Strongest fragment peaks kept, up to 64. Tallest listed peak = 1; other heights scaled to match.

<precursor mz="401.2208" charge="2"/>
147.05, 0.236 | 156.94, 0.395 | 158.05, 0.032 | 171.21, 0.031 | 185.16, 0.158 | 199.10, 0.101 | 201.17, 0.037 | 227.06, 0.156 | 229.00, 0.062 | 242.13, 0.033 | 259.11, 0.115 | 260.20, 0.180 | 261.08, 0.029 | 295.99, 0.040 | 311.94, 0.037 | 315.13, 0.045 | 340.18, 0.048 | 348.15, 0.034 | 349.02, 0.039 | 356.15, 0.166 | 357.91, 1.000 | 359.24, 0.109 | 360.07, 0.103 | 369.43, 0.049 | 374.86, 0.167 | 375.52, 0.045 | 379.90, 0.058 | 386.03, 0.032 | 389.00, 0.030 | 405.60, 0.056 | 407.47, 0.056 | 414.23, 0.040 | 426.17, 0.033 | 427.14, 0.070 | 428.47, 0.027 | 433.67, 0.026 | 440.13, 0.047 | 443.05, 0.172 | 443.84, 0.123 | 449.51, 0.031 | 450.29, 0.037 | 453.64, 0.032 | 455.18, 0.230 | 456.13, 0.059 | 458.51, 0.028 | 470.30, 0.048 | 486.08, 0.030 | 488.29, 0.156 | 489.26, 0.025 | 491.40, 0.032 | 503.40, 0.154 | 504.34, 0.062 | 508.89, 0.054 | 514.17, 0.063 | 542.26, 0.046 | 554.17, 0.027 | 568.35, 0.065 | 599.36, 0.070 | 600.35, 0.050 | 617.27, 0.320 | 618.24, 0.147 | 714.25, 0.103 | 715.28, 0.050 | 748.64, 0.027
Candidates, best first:
#1 SPEEVIK: high, 99%
Modifications: none
Monoisotopic mass: 800.4280 Da
Intensity explained: 54%
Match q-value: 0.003
Protein: DNA-binding protein HU (hup, D6GS02)
Position in protein: 65-71
Protein's organism: Filifactor alocis
Measured neutral mass: 800.427 Da
Assignments: y(1) +K (147.05) | y(2) +I (260.20) | y(3) +V (359.24) | y(4) +E (488.29) | y(5) +E (617.27) | y(6) +P (714.25) | y(6)²⁺ (357.91) | b(2) +SP (185.16) | b(4) +EE (443.05) | b(5) +V (542.26) | y(2)-H2O (242.13) | y(4)-H2O (470.30) | y(5)-H2O (599.36) | b(3)-H2O (295.99) | a(2) (156.94) | a(5) (514.17) | y(4) M+1 (489.26) | y(5) M+1 (618.24) | y(6) M+1 (715.28)

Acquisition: Sample origin: Filifactor alocis. Conditions of this sample: material: cells; medium: fastidious anaerobe agar; time: 3 days; extract: tryptic digest (PreOmics iST). For digestion, trypsin was used. Measured on Orbitrap Fusion (HCD). MS2 resolution: low (0.5 m/z tolerance).